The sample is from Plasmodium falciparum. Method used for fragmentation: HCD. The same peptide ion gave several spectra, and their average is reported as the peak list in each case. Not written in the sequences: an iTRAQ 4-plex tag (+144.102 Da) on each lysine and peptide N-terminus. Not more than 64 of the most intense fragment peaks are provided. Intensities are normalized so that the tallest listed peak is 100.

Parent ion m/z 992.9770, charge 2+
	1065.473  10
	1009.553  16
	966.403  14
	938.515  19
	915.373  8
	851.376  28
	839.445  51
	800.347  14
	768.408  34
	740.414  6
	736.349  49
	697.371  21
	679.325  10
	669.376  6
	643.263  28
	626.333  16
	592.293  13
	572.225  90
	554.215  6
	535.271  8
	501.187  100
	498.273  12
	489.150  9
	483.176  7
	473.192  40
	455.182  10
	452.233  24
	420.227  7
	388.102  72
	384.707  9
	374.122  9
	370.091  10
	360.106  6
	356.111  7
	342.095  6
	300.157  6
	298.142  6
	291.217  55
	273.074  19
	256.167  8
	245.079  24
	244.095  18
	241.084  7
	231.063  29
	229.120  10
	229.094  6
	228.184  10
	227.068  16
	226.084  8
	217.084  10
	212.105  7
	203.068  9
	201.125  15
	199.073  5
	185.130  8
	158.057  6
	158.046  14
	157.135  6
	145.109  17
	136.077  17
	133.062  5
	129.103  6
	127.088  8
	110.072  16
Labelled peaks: 133.06 is y1, 145.11 is intact tag, 244.10 is y2-H2O, 245.08 is y2-NH3, 300.16 is internal AID, 356.11 is internal DEE-H2O, 374.12 is internal DEE, 473.19 is y4-NH3, 489.15 is internal DEED, 498.27 is b3, 626.33 is b4, 669.38 is a5, 697.37 is b5, 740.41 is a6, 768.41 is b6, 839.45 is b7, 938.52 is b8, 1009.55 is b9
Peptide call: E[Glu->pyro-Glu]LEQAAAVAIDEEDIEN
Certainty: 0.99
PTMs: cyclisation to pyroglutamate on E1
Molecular formula: C81[13C]3H133N20[15N]O34
Share of listed intensity explained: 28%
Bond coverage: 8 of 16